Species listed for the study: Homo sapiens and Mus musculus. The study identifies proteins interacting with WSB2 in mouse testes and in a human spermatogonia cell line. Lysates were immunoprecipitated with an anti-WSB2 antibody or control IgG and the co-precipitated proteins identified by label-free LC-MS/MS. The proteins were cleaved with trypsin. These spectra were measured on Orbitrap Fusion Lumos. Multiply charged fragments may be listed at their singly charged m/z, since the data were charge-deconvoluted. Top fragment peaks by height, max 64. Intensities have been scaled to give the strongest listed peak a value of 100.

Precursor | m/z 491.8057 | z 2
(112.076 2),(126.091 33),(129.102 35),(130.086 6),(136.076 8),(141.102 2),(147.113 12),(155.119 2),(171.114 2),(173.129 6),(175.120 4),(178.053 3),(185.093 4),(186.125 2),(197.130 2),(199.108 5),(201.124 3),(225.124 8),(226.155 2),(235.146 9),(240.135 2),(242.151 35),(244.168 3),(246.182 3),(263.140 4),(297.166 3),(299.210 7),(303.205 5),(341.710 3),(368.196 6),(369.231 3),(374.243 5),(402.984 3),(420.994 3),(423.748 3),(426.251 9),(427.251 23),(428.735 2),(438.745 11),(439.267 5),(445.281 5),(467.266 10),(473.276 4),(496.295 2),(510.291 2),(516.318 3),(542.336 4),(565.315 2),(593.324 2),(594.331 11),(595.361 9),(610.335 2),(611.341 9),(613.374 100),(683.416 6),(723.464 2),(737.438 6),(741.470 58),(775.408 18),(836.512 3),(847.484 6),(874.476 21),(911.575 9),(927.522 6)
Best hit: AK[+42.0106]KPAAAGVK
Match probability: 0.90
Molecular formula: C44H79N13O12; Calculated monoisotopic mass: 981.5971 Da; Error: -0.3 ppm; Explained intensity: 60%; Bond coverage: 9 of 9; Observed mass: 981.597 Da
Fragment ions:
126.091	imm(K(ac)-NH3)
129.102	y1-H2O
130.086	y1-NH3
147.113	y1
225.124	b2-NH3
226.155	int(KP)
240.135	int(PAA)
242.151	b2
246.182	y2
299.210	int(K[+42.0106]K)
303.205	y3
368.196	int(PAAAG)
374.243	y4
445.281	y5
467.266	int(PAAAGV)
516.318	y6
613.374	y7
737.438	b8
741.470	y8
836.512	b9
911.575	y9